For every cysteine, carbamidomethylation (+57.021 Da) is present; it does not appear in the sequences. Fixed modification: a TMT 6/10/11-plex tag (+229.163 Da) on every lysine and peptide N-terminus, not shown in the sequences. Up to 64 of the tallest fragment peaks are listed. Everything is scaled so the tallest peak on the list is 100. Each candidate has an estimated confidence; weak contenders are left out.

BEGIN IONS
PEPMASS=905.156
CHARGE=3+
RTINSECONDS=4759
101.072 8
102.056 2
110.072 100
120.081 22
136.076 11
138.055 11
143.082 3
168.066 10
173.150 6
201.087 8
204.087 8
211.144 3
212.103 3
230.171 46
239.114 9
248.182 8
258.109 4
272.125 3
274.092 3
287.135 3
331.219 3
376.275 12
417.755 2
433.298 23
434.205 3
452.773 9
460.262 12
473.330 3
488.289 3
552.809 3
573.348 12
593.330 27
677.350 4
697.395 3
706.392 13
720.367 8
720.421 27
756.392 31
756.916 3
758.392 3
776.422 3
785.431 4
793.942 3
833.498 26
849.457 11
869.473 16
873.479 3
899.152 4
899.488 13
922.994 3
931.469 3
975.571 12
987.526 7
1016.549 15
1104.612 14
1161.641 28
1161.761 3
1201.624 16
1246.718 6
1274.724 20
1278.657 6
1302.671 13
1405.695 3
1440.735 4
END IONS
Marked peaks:
m/z 376.275: y1
m/z 433.298: y2
m/z 593.330: y3
m/z 756.392: y4
m/z 869.473: y5
m/z 1016.549: y6
m/z 1201.624: y8
m/z 1302.671: y9
m/z 720.367: y10(2+)
m/z 331.219: b1
m/z 460.262: b2
m/z 573.348: b3
m/z 720.421: b4
m/z 833.498: b5
m/z 975.571: b7
m/z 1104.612: b8
m/z 1161.641: b9
m/z 1274.724: b10
m/z 706.392: b11(2+)
m/z 756.916: b12(2+)
m/z 785.431: b13(2+)
m/z 849.457: b14(2+)
m/z 922.994: b15(2+)
m/z 697.395: b11-H2O(2+)
m/z 776.422: b13-H2O(2+)
m/z 899.152: parent-H2O(3+)
m/z 899.488: parent-NH3(3+)
m/z 143.082: int(AA)
m/z 201.087: int(AE)
m/z 239.114: int(HT)
m/z 258.109: int(AEG)
m/z 272.125: int(AAE)
m/z 287.135: int(TGQ)
m/z 434.205: int(TGQF)
m/z 101.072: Imm-Q
m/z 102.056: Imm-E
m/z 110.072: Imm-H
m/z 120.081: Imm-F
m/z 136.076: Imm-Y
m/z 230.171: whole tag
First choice: TELFIAAEGIHTGQFIYCGK (99%)
Mods: only the fixed ones | Molecular formula: C119[13C]8H195N27[15N]2O34S | Matched intensity: 83% | Cleavages seen: 18 of 19 | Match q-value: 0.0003 | Neutral mass: 2712.446 Da

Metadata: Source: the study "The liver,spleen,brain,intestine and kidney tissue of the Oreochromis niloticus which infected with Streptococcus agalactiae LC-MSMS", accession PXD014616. The sample comes from Oreochromis niloticus niloticus. Sample details: fraction: 5. Protease for the digest: trypsin. Acquisition details: instrument Q Exactive, fragmentation HCD.